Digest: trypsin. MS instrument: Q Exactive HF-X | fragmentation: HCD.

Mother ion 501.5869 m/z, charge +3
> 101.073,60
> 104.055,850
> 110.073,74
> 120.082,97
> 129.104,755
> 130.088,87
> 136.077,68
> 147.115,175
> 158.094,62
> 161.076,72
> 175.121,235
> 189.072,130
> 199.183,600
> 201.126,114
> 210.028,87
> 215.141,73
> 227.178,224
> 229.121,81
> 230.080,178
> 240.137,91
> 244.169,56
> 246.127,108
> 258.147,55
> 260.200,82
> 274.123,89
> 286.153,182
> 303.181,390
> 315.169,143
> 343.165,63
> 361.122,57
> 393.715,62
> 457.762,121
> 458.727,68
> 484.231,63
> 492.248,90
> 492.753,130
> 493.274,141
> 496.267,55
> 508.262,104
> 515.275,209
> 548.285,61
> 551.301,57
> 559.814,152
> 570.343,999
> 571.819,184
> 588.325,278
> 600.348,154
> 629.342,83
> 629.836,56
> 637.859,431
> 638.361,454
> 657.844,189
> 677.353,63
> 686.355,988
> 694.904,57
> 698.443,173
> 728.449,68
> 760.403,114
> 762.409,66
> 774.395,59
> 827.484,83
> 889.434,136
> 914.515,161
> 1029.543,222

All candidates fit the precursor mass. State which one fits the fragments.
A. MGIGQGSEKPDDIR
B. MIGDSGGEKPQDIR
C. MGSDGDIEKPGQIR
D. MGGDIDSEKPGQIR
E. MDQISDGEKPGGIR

Best fit: D
For the b and y ions, the match counts are 4 for A, 2 for B, 7 for C, 13 for D and 3 for E.

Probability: 0.98
Labelled peaks: immonium Q 101.073, immonium M 104.055, y1-NH3 158.094, a2 161.076, y1 175.121, b2 189.072, DI-CO internal 201.126, DI internal 229.121, GGD internal 230.080, EK-H2O internal 240.137, EK internal 258.147, GGDI internal 343.165, b4 361.122, y8++ 457.762, y9++ 515.275, y5 570.343, y10++ 571.819, y12++ 657.844, y13-H2O++ 677.353, y13++ 686.355, y6 698.443, y7 827.484, y8 914.515, y9 1029.543